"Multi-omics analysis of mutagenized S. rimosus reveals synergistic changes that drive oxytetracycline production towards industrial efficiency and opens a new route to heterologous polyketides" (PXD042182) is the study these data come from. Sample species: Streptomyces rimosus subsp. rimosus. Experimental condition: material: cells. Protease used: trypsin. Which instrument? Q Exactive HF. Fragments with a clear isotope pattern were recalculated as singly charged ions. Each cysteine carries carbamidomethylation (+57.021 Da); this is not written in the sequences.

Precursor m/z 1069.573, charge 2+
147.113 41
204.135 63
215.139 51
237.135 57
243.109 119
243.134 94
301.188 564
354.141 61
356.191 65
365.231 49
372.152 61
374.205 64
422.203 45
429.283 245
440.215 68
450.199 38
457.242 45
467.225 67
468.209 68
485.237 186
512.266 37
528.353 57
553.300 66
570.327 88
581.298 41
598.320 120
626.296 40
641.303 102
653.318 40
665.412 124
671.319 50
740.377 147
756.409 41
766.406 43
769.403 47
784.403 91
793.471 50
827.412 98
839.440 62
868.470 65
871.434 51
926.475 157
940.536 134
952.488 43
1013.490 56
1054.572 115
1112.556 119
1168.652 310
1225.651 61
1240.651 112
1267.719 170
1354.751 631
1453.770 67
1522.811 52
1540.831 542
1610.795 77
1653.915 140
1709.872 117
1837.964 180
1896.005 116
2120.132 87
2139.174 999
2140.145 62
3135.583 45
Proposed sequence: LEGGQLWSVVEFQHVKPGK (high)
Calculated mass: 2137.1320 Da
Matched intensity: 63%
Backbone bonds with an ion: 14 of 18
Species: Streptomyces rimosus
Measured neutral mass: 2137.131 Da
Assignments:
y1: 147.113
y2: 204.135
a2: 215.139
int(HV): 237.135
int(GGQ): 243.109
b2: 243.134
y3: 301.188
int(GGQL): 356.191
int(HVK): 365.231
int(EGGQ): 372.152
y4: 429.283
a5: 457.242
b5-H2O: 467.225
b5-NH3: 468.209
b5: 485.237
int(FQHV): 512.266
y5: 528.353
a6: 570.327
b6-NH3: 581.298
b6: 598.320
y6: 665.412
a7: 756.409
b7: 784.403
y7: 793.471
b8: 871.434
y8: 940.536
b9-H2O: 952.488
y10: 1168.652
y11: 1267.719
y12: 1354.751
y13-H2O: 1522.811
y13: 1540.831
b14: 1610.795
y14: 1653.915
b15: 1709.872
b16: 1837.964
y17: 1896.005